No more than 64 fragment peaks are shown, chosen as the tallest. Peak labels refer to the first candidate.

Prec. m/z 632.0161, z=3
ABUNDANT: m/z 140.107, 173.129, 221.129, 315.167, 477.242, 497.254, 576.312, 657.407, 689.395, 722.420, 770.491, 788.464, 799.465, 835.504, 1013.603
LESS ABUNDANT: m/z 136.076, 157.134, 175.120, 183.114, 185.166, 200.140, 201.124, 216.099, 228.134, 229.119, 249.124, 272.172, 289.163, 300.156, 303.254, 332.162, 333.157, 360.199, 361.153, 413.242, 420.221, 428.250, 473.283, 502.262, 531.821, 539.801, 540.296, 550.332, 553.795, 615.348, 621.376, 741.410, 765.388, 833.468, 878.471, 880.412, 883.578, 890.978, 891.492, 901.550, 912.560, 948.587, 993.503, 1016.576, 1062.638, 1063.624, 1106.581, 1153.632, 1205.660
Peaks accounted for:
  175.120 y(1)
  201.124 a(2)
  216.099 internal-SQ
  229.119 b(2)
  300.156 internal-DK[Propionyl]
  413.242 b(3)
  420.221 y(4)
  477.242 y(5)
  497.254 b(8)++
  553.795 b(9)++
  576.312 y(6)
  689.395 y(7)
  741.410 b(6)
  788.464 y(8)
  833.468 y(15)++
  878.471 b(7)
  890.978 y(16)++
  901.550 y(9)
  993.503 b(8)
  1016.576 y(10)
  1106.581 b(9)
  1153.632 y(11)
  1205.660 b(10)
First choice: LDK[Propionyl]SQIHDIVLVGGSTR
Est. probability: 85%
Next best: something unlisted - 15%
PTMs: propionylation on K3
Monoisotopic mass: 1893.0320 Da
Bonds covered: 12 of 16
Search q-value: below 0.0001
Neutral mass: 1893.026 Da
Order not fixed by the main ion series: S4-I6, G14-T16

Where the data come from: organism=Homo sapiens. Sample conditions: strain: U2OS; material: cells (histone gel bands from total extract). enzyme=trypsin. MS/MS on Q Exactive HF, fragmentation by HCD.